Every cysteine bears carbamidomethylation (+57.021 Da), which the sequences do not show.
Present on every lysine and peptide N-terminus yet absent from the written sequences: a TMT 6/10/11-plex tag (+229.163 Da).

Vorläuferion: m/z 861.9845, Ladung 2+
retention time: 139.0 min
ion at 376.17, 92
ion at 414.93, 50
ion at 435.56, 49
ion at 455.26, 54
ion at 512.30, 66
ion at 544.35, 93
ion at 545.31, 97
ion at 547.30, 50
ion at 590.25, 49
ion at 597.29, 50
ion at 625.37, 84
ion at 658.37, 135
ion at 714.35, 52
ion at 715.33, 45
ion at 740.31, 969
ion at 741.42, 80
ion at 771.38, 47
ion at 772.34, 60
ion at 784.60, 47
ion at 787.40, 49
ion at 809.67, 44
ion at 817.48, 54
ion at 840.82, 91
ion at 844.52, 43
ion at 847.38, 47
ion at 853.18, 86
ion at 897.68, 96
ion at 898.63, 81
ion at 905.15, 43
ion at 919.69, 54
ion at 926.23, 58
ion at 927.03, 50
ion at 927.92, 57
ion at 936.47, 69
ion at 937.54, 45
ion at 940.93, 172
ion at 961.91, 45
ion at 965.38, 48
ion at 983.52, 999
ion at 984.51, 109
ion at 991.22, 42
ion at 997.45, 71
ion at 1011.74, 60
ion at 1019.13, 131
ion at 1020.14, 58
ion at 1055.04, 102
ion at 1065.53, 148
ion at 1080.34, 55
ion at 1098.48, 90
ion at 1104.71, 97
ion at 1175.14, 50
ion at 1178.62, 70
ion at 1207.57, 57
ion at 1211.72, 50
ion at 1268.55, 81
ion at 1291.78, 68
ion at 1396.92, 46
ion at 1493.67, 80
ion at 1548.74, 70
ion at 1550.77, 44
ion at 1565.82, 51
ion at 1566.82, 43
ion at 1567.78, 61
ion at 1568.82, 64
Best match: PQGLDPVEILQER (0.99)
Modified residues: only the fixed ones
Molecular formula: C73[13C]4H128N19[15N]O24
Monoisotopic mass: 1721.9515 Da
Intensity explained: 55%
Precursor neutral mass: 1721.954 Da
Labelled peaks: b2 455.26, b3 512.30, y4 545.31, b4 625.37, y5 658.37, b5 740.31, b5 13C 741.42, y6 787.40, prec-H2O++ 853.18, b7 936.47, b7 13C 937.54, y8 983.52, y8 13C 984.51, b8 1065.53, y9 1098.48, b9 1178.62, y10 1211.72, y11 1268.55, b10 1291.78, b12 1548.74

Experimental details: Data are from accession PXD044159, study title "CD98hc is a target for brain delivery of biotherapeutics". The sample was prepared from Homo sapiens. enzyme=trypsin. MS/MS on Orbitrap Fusion, fragmentation by CID. Fragment tolerance: 0.5 m/z.